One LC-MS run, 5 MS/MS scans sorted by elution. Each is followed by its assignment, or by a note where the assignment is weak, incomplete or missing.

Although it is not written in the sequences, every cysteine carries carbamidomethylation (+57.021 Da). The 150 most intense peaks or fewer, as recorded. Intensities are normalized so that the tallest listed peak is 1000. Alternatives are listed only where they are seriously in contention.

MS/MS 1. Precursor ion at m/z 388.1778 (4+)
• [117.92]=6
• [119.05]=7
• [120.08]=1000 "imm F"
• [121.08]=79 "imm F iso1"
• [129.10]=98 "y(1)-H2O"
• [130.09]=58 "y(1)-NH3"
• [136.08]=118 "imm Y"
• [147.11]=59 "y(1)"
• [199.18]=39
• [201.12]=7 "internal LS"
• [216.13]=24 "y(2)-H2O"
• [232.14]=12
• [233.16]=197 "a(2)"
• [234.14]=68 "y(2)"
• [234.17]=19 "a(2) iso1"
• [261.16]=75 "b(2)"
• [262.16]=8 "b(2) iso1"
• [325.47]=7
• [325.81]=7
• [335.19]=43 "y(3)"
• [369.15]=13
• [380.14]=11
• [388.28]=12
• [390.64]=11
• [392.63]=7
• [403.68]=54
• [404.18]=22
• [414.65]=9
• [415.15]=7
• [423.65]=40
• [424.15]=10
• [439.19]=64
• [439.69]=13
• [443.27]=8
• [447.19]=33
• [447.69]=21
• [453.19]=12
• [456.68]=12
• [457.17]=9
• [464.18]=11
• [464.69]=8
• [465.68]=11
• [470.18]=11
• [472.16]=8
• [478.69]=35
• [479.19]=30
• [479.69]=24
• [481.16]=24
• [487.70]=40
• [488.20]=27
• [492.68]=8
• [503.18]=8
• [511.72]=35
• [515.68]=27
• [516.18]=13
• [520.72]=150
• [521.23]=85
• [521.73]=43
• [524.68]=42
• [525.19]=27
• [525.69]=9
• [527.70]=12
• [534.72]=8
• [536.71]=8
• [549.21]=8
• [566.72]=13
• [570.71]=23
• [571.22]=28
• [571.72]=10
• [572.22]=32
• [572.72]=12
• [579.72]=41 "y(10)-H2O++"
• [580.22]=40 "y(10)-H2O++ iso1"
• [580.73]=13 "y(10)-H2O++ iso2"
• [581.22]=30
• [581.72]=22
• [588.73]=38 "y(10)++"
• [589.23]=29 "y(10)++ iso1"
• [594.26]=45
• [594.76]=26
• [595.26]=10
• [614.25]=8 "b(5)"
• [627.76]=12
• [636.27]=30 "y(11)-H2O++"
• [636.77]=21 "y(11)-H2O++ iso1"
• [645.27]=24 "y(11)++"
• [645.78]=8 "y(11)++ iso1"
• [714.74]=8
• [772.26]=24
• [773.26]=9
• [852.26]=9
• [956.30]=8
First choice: FILSDGYAYFTSK with a calcium ion in place of two protons (+37.947 Da); the site is not settled
Estimated probability: 0.40
Alternative assignments: none of these (confidence 0.60)

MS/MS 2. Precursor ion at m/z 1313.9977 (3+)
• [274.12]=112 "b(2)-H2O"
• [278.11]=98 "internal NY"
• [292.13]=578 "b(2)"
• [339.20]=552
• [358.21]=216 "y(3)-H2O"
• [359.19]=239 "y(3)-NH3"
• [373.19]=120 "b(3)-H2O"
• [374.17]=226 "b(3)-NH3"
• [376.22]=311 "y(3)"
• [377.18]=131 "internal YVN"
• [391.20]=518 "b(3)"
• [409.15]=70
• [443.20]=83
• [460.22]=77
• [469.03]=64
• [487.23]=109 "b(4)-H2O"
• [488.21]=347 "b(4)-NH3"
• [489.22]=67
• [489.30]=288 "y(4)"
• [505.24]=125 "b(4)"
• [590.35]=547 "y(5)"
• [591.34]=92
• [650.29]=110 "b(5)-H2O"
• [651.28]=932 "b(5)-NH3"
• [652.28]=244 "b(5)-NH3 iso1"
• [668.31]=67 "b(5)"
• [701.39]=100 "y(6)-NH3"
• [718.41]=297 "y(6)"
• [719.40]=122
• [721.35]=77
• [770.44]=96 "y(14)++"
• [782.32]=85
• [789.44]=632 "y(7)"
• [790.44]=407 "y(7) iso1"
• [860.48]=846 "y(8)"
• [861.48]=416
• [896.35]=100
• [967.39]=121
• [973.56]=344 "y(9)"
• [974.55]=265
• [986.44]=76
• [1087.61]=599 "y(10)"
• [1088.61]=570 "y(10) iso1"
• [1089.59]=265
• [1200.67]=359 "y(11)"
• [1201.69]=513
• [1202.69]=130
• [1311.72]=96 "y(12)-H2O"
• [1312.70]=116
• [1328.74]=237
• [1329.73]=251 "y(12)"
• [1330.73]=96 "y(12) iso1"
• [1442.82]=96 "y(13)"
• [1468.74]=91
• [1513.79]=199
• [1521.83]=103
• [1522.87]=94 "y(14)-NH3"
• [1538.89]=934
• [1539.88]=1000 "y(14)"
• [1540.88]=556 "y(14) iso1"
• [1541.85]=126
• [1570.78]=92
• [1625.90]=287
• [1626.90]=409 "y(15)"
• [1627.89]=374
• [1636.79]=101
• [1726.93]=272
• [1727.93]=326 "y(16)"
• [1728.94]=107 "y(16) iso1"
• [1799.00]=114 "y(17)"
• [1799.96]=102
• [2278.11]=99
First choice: QYVNYM(ox)NGQLGIHQTYNTATSPLQ(deam)LNLAAQTIQTK
Estimated probability: 0.80
Alternative assignments: QYVNYM(ox)NGQLGIHQTYNTATSPLQLNLAAQTIQTK at M+1 (confidence 0.10)
Either deamidation, or the instrument picked a heavier isotope.
From protein: dextransucrase (gtfC, M4JBT7)

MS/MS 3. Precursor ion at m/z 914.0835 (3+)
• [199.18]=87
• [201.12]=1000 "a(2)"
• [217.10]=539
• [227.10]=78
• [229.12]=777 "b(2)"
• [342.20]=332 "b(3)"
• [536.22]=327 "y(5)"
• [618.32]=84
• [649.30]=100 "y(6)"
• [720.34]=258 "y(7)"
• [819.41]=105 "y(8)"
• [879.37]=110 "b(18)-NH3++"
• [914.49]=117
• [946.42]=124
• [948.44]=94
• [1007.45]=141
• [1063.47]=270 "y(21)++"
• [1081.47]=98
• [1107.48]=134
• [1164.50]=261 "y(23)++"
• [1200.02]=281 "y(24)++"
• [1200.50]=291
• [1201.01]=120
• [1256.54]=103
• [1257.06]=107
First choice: DIIADSIEAAMGGHNADAFVAIGGCDK, carrying a sodium ion in place of a proton (+21.982 Da) at an undetermined site
Estimated probability: 0.40
Alternative assignments: none of these (confidence 0.60)

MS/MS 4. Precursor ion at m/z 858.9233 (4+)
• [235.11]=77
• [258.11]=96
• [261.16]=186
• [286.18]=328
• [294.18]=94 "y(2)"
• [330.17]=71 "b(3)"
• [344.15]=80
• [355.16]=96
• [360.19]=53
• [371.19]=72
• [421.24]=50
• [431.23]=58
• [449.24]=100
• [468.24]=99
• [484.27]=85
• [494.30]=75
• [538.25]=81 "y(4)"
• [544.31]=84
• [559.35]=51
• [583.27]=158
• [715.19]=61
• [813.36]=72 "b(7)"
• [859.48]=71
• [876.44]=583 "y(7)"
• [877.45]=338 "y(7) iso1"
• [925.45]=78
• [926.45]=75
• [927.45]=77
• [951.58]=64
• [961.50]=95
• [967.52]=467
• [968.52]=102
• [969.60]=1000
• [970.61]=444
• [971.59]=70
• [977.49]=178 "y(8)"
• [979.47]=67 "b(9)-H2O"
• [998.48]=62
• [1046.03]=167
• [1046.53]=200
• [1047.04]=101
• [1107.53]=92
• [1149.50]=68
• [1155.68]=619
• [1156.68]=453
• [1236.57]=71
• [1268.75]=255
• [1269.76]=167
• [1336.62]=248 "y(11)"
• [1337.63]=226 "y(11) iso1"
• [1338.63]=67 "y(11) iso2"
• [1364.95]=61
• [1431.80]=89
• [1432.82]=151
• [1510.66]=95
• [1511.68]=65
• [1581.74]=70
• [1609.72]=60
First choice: SIEEPQELAIDSLDVTQNITEETPQIEDFK at M+1
Estimated probability: 0.55
Alternative assignments: none of these (confidence 0.45)

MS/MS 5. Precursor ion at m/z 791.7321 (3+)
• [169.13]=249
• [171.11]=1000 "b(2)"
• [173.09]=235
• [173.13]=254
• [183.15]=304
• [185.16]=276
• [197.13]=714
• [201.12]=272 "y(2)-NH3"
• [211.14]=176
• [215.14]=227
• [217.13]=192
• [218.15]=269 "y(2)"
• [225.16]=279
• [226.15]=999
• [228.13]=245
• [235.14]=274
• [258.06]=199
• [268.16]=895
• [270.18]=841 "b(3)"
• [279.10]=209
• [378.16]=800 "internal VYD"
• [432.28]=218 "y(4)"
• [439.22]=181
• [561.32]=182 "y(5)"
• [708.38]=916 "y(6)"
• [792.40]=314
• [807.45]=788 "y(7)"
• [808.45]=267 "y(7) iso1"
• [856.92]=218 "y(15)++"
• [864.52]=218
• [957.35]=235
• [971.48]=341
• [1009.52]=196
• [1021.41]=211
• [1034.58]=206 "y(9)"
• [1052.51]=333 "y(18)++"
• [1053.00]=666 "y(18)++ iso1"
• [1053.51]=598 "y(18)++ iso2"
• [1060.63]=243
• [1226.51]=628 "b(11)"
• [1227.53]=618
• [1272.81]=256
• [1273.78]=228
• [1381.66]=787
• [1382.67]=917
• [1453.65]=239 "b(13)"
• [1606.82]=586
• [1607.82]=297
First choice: GLVYDIEGNQDINLVFETIAK + a sodium ion in place of a proton (+21.982 Da) (site open)
Estimated probability: 0.90
Alternative assignments: none
From protein: Adenylate kinase (adk, Q8DS33)

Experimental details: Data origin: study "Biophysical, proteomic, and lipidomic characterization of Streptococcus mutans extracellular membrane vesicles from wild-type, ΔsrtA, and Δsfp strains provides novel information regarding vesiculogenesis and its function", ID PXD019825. Origin (species): Streptococcus mutans serotype C. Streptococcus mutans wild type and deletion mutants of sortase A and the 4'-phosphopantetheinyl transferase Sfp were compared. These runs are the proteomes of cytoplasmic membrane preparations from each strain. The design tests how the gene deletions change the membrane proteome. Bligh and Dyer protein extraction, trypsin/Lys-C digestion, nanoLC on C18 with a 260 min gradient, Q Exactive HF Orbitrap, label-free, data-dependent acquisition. Conditions of this sample: material: cytoplasmic membrane; medium: Terleckyj defined medium; genotype: srtA deletion. enzyme=trypsin. The experiment used Q Exactive HF as its mass spectrometer.